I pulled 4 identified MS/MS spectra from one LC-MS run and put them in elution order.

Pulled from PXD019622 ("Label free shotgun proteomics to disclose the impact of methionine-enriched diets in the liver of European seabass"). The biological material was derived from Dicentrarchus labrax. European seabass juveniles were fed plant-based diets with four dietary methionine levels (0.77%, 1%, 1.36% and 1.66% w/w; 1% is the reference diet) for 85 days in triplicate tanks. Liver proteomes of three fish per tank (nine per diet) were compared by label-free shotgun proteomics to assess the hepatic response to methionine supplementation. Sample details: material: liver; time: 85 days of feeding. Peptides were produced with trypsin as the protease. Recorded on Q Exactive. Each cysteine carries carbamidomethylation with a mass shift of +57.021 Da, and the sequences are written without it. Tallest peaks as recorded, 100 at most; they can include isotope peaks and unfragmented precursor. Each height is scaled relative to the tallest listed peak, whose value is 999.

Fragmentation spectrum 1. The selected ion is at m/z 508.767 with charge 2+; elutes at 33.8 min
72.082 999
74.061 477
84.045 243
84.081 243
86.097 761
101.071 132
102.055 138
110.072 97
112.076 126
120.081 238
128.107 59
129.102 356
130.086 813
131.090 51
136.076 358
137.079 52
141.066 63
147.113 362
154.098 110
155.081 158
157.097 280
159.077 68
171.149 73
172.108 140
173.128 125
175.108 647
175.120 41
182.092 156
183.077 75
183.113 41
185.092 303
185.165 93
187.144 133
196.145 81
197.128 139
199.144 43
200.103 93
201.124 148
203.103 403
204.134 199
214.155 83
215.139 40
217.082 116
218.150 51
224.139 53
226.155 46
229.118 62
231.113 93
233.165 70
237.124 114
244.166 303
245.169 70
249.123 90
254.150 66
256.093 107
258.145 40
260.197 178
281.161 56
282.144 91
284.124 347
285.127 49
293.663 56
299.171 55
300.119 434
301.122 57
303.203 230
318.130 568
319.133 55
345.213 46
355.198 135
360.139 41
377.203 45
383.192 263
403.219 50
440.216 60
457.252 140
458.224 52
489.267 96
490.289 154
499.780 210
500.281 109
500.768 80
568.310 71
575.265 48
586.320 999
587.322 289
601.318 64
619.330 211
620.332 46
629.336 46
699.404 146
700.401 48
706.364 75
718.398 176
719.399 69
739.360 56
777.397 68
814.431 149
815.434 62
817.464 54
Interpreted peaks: y_1 = 147.113, y_2 = 204.134, y_3 = 303.203, y_5 = 489.267, y_6 = 586.320, y_6²⁺ = 293.663, y_7 = 699.404, y_8 = 814.431, b_2 = 203.103, b_3 = 318.130, y_1-H2O = 129.102, y_1-NH3 = 130.086, y_6-H2O = 568.310, b_2-H2O = 185.092, b_3-H2O = 300.119, a_1 = 74.061, a_2 = 175.108, internal PG = 155.081, internal VG = 157.097, internal DL-CO = 201.124, internal TD = 217.082, internal DL = 229.118, internal PGE = 284.124, internal DLPG = 383.192, internal PGEVG = 440.216, V immonium = 72.082, E-H2O immonium = 84.045, K-NH3 immonium = 84.081, L/I immonium = 86.097, E immonium = 102.055, y_1-NH3 M+1 = 131.090, internal PGE M+1 = 285.127, b_3-H2O M+1 = 301.122, b_3 M+1 = 319.133, y_6 M+1 = 587.322, y_8 M+1 = 815.434
First choice: TTDLPGEVGK, very high, 99%
Mods: none; Chemical formula: C43H73N11O17; Theoretical neutral mass: 1015.5186 Da; Order not fixed by the main ion series: G6-E7

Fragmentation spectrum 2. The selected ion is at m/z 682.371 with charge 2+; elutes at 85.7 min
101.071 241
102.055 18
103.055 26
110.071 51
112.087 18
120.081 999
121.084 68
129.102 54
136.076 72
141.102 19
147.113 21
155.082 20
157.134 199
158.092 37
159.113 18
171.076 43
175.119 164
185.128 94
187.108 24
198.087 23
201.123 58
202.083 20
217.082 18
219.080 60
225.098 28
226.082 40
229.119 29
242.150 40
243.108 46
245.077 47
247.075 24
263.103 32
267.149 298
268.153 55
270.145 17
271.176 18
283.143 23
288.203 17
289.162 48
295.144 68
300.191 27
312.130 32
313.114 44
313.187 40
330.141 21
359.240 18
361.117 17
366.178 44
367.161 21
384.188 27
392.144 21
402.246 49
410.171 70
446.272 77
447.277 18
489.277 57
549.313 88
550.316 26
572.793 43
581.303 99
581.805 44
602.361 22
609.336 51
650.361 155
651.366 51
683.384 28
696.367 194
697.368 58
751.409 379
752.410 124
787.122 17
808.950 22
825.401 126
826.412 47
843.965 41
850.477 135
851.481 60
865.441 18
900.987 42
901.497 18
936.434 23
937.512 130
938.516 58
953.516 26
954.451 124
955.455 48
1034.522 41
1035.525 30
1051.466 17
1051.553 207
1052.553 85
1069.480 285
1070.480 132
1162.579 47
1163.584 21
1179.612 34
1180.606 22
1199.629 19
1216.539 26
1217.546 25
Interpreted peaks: y_1 = 175.119, y_2 = 289.162, y_3 = 402.246, y_4 = 549.313, y_5 = 650.361, y_6 = 751.409, y_7 = 850.477, y_8 = 937.512, y_9 = 1051.553, y_10 = 1179.612, b_2 = 185.128, b_3 = 313.187, y_1-NH3 = 158.092, y_9-NH3 = 1034.522, y_10-NH3 = 1162.579, y_10-H2O²⁺ = 581.303, b_7-H2O = 696.367, a_2 = 157.134, internal SV-CO = 159.113, internal SV = 187.108, internal VT = 201.123, internal NS = 202.083, internal LQ = 242.150, internal QN = 243.108, internal QNS-H2O = 312.130, internal QNS = 330.141, Q immonium = 101.071, R-NH3 immonium = 112.087, F immonium = 120.081, F immonium M+1 = 121.084, y_4 M+1 = 550.316, y_10-H2O²⁺ M+1 = 581.805, y_5 M+1 = 651.366, b_7-H2O M+1 = 697.368, y_6 M+1 = 752.410, y_7 M+1 = 851.481, y_8 M+1 = 938.516, y_9-NH3 M+1 = 1035.525, y_9 M+1 = 1052.553, y_10-NH3 M+1 = 1163.584, y_10 M+1 = 1180.606
First choice: ALQNSVTTFLNR, very high, 99%
Mods: none; Chemical formula: C59H98N18O19; Theoretical neutral mass: 1362.7256 Da; Source protein: Hepatocyte growth factor-regulated tyrosine kinase substrate (hgs, A0A8C4GGU6); Position in protein: 413-424; Order not fixed by the main ion series: A1-L2
Probably co-isolated: FFDEESYSALR (2+, m/z 682.31): y_2 = 288.203, b_2 = 295.144, y_3 = 359.240, b_3 = 410.171, y_4 = 446.272, y_5 = 609.336, y_8 = 954.451, y_9 = 1069.480

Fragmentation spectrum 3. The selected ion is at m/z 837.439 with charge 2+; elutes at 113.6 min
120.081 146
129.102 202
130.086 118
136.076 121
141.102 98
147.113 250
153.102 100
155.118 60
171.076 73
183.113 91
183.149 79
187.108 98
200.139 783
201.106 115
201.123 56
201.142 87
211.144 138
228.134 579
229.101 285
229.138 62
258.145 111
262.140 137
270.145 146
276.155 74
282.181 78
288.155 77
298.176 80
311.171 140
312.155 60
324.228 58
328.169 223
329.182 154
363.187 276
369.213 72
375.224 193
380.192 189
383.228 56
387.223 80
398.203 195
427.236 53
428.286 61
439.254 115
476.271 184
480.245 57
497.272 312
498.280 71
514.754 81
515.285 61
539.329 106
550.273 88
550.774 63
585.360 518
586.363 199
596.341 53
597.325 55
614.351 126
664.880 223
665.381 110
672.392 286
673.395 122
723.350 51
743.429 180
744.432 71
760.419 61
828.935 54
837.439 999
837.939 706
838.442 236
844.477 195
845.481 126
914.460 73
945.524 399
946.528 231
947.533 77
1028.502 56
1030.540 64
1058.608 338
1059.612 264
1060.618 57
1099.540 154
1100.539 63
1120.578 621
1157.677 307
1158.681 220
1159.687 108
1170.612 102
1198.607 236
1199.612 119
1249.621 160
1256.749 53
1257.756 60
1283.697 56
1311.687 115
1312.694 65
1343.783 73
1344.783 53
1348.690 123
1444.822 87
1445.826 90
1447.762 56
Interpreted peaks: y_1 = 147.113, y_2 = 276.155, y_3 = 363.187, y_4 = 476.271, y_7 = 760.419, y_12²⁺ = 664.880, b_8 = 914.460, b_9 = 1028.502, b_9²⁺ = 514.754, b_10 = 1099.540, b_10²⁺ = 550.273, b_11 = 1198.607, b_12 = 1311.687, y_1-H2O = 129.102, y_1-NH3 = 130.086, y_2-H2O = 258.145, a_11 = 1170.612, a_12 = 1283.697, precursor²⁺ = 837.439, b_10²⁺ M+1 = 550.774, y_12²⁺ M+1 = 665.381, precursor²⁺ M+1 = 837.939, precursor²⁺ M+2 = 838.442, b_10 M+1 = 1100.539, b_11 M+1 = 1199.612, b_12 M+1 = 1312.694
First choice: TEDLRDAINAVISEK, very high, 99%
Mods: none; Chemical formula: C70H120N20O27; Theoretical neutral mass: 1672.8632 Da; Order not fixed by the main ion series: T1-D3, L4-I8
Probably co-isolated: NITSVVLTTASPIIDK (2+, m/z 836.48): b_2 = 228.134, y_2 = 262.140, b_3 = 329.182, y_3 = 375.224, b_5 = 515.285, y_5 = 585.360, b_6 = 614.351, y_6 = 672.392, y_7 = 743.429, y_8 = 844.477, y_9 = 945.524, y_10 = 1058.608, y_11 = 1157.677, y_12 = 1256.749, y_13 = 1343.783, y_14 = 1444.822

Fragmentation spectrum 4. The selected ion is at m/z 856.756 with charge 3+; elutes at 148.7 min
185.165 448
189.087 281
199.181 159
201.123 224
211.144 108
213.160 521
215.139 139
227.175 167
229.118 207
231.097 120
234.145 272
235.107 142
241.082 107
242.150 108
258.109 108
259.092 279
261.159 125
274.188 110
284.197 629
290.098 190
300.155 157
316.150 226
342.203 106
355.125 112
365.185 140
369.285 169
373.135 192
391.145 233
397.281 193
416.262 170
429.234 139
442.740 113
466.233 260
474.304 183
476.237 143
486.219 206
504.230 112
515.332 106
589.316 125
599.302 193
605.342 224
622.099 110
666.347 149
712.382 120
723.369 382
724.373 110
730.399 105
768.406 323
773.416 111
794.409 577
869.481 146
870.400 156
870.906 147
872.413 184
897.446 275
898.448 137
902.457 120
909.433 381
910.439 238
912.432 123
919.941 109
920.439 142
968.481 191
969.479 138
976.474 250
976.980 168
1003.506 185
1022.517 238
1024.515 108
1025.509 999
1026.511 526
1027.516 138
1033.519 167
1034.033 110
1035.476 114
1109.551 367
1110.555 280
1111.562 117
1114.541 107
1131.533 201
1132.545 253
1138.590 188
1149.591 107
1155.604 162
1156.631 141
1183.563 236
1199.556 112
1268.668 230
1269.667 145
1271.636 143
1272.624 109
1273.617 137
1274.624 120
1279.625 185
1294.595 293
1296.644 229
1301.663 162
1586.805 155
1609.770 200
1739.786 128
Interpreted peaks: y_3 = 416.262, y_4 = 515.332, y_6 = 773.416, y_7 = 902.457, y_8 = 1003.506, y_9 = 1132.545, y_10 = 1279.625, y_18²⁺ = 1025.509, y_20²⁺ = 1155.604, b_2 = 259.092, y_9-H2O = 1114.541, b_2-H2O = 241.082, b_12-H2O = 1271.636, a_2 = 231.097
First choice: EEIFGPVMSVLSFETEEEVLQR, high, 90%
Mods: none; Chemical formula: C114H178N26O39S; Theoretical neutral mass: 2567.2465 Da; Order not fixed by the main ion series: I3-F4, G5-S12, L20-R22